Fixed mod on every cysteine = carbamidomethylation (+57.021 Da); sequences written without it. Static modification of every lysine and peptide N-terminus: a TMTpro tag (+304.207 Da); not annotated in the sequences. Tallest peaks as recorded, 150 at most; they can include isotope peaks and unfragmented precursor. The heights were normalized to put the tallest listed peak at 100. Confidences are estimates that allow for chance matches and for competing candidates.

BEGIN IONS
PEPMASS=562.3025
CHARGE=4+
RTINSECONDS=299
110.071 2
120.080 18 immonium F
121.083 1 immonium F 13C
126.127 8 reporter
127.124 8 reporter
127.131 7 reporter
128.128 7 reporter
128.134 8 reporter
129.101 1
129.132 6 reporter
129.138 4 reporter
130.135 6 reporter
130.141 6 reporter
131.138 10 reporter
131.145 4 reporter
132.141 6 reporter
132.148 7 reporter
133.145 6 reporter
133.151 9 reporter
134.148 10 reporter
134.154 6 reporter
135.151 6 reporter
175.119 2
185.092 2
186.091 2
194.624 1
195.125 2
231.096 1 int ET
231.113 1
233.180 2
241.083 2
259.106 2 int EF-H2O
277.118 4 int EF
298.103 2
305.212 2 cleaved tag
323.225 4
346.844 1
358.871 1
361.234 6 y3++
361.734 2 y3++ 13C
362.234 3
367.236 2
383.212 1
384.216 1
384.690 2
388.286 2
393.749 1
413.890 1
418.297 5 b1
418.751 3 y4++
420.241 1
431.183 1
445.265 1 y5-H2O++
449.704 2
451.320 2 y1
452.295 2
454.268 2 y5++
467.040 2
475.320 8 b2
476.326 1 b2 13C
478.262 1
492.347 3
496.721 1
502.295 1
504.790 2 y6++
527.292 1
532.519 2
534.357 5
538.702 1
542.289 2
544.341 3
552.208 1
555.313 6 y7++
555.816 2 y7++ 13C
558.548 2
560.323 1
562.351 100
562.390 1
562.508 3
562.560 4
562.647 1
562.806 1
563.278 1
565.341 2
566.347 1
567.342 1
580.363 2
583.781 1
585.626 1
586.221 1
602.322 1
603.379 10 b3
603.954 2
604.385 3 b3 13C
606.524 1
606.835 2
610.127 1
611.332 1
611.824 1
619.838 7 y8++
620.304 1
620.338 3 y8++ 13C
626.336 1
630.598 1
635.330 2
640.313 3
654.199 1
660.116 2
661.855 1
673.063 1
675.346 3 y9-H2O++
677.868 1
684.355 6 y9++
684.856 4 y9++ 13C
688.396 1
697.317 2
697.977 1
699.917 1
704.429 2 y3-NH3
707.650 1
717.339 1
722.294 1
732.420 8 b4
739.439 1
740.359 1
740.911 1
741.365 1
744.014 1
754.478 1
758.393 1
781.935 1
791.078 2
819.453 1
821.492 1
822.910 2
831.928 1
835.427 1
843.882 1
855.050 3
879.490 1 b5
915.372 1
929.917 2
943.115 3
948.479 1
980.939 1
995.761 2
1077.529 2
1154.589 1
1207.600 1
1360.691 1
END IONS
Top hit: LGQEFEETTADNRK 0.99
Calculated monoisotopic mass: 2245.1836 Da | Error: -1.2 ppm | Share of listed intensity explained: 48% | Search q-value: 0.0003 | From protein: Myelin P2 protein (PMP2, P02689) | Position in protein: 67-80 | Protein's organism: Homo sapiens | Observed mass: 2245.181 Da | Residues the ladder does not order: N12-R13

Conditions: Origin (species): Homo sapiens. Experimental condition: run type: fraction series; material: spinal cord tissue; extract: high-pH reversed-phase peptide fraction; fraction: 62. Enzymatic digestion was performed using trypsin. Run on Orbitrap Astral, fragmented with HCD.